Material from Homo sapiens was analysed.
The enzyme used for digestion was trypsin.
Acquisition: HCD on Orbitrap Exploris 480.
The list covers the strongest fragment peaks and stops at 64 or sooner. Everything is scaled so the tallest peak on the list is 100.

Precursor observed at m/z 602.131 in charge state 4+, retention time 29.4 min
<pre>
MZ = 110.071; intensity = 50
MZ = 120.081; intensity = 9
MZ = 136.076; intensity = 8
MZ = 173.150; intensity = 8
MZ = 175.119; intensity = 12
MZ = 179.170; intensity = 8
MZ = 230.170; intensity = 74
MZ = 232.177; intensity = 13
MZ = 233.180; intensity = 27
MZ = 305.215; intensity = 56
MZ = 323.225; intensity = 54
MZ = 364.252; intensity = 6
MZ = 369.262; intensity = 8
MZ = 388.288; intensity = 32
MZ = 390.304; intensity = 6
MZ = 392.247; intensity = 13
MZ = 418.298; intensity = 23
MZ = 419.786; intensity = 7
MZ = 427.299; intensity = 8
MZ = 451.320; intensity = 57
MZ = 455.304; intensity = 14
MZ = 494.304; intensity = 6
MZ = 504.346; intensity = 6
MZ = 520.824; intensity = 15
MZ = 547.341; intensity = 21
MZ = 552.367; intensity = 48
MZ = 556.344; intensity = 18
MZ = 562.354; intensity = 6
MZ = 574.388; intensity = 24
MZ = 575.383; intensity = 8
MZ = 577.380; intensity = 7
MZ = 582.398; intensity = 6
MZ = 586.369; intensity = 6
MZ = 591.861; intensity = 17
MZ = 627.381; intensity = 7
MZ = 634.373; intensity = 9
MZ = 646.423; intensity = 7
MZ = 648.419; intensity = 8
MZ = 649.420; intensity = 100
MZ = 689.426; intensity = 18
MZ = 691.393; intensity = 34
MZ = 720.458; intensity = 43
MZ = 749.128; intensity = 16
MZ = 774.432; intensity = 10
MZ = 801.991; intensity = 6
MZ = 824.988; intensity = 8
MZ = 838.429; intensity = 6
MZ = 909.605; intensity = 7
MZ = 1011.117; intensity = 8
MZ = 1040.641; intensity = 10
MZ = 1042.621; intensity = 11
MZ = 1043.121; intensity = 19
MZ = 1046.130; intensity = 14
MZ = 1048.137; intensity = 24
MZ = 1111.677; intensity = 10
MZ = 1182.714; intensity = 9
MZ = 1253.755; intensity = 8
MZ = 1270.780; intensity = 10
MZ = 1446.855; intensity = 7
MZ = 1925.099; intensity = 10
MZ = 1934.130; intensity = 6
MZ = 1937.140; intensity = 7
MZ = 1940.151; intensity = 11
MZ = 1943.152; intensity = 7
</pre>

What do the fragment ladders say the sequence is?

Precursor neutral mass is 2404.495 Da (m/z 602.131, charge state 4+).

y series, C-terminal residue first, counted from water plus a proton (19.018):
y1 451.320: +432.302 = K(+304.21)
y2 552.367: +101.047 = T
y3 649.420: +97.053 = P
y4 720.458: +71.038 = A
Gap from the last y ion to MH+: 1685.04 = a stretch that the mass alone does not identify

From a start of one proton (1.007), the b ions read from the N-terminal end:
b(n) 909.605: +908.598 = a stretch that the mass alone does not identify
b(n) 1040.641: +131.036 = M
b(n) 1111.677: +71.036 = A
b(n) 1182.714: +71.037 = A
b(n) 1253.755: +71.041 = A

b 1253.755 plus y 720.458 differs from the neutral mass plus two protons by 432.30 = K(+304.21)

Putting the steps together: <908.598>MAAAK(tmtpro)APTK(tmtpro). This is not a full sequence.

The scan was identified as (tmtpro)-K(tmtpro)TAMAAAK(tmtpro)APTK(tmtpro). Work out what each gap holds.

(tmtpro)-K(tmtpro)TA accounts for the 908.598 gap (calc. 908.594).
Peptide mass: 2404.498 Da (calculated).

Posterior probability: 99%
Fragment annotation: cleaved tag (305.215); b1 2+ (369.262); b2 2+ (419.786); y1 (451.320); b3 2+ (455.304); b4 2+ (520.824); b5-H2O 2+ (547.341); y2 (552.367); b5 2+ (556.344); internal-AAK(tmtpro) (575.383); b9 3+ (586.369); b6 2+ (591.861); b7 2+ (627.381); internal-AAAK(tmtpro) (646.423); y3 (649.420); y4 (720.458); b3 (909.605); b4 (1040.641); b5 (1111.677); b6 (1182.714); b7 (1253.755)